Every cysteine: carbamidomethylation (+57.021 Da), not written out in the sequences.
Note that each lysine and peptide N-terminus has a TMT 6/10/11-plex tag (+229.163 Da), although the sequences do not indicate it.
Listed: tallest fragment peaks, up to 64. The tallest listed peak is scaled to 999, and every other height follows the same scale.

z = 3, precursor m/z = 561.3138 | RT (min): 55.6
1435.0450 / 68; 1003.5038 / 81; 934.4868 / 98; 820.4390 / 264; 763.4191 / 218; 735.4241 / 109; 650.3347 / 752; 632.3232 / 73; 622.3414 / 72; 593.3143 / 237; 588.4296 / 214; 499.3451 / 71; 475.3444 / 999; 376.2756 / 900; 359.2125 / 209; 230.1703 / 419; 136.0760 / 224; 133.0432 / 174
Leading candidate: EFSGLGNCLVK
Estimated confidence: 0.99
Elemental formula: C69[13C]8H126N16[15N]2O21S | Monoisotopic mass: 1680.9275 Da | Share of listed intensity explained: 91% | From protein: ADP/ATP translocase (slc25a5, Q8JHI0) | Protein's organism: Danio rerio | Precursor neutral mass: 1680.920 Da | Order not shown by the fragments: F2-S3
Assigned peaks: 376.2756 = y1, 475.3444 = y2, 588.4296 = y3, 359.2125 = b1, 593.3143 = b3, 650.3347 = b4, 763.4191 = b5, 820.4390 = b6, 934.4868 = b7, 632.3232 = b4-H2O, 622.3414 = a4, 735.4241 = a5, 133.0432 = immonium C(cam), 230.1703 = whole tag

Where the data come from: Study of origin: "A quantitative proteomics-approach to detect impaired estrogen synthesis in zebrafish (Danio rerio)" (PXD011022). organism=Danio rerio. Sample details: material: liver; time: 21 days exposure. The digesting enzyme was trypsin. The instrument used was Q Exactive.